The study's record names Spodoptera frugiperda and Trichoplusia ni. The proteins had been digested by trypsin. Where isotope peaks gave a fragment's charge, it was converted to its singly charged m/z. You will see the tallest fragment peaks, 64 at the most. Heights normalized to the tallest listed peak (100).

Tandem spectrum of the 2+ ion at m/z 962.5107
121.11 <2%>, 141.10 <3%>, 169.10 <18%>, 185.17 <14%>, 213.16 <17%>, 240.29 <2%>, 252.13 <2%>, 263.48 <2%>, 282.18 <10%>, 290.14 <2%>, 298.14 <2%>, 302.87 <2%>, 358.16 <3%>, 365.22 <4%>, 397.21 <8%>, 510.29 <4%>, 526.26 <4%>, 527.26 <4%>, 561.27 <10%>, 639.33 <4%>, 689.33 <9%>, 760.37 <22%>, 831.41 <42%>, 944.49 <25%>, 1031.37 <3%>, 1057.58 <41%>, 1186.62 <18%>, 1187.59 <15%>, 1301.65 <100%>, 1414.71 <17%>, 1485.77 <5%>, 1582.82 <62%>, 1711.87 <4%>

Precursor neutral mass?
Subtract 1.00728 from the m/z and multiply the result by 2: 1923.007 Da.

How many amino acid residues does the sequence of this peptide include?
A total of 19 residues.

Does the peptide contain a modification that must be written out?
Yes, it is modified: deamidation on N7.

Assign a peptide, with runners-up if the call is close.
VLEPALN[+0.9840]ELLAAQGQGSGR
Certainty: 98%
Competing matches: nothing close

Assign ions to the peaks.
| m/z | ion |
|---|---|
| 141.10 | int. PA-CO |
| 169.10 | int. PA |
| 185.17 | a2 |
| 213.16 | b2 |
| 282.18 | int. PAL |
| 298.14 | int. EPA |
| 358.16 | int. LN[+0.9840]E |
| 397.21 | int. PALN[+0.9840] |
| 510.29 | b5 |
| 561.27 | y6 |
| 639.33 | int. PALN[+0.9840]EL |
| 689.33 | y7 |
| 760.37 | y8 |
| 831.41 | y9 |
| 944.49 | y10 |
| 1057.58 | y11 |
| 1186.62 | y12 |
| 1301.65 | y13 |
| 1414.71 | y14 |
| 1485.77 | y15 |
| 1582.82 | y16 |
| 1711.87 | y17 |

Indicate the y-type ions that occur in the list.
y6, y7, y8, y9, y10, y11, y12, y13, y14, y15, y16 and y17.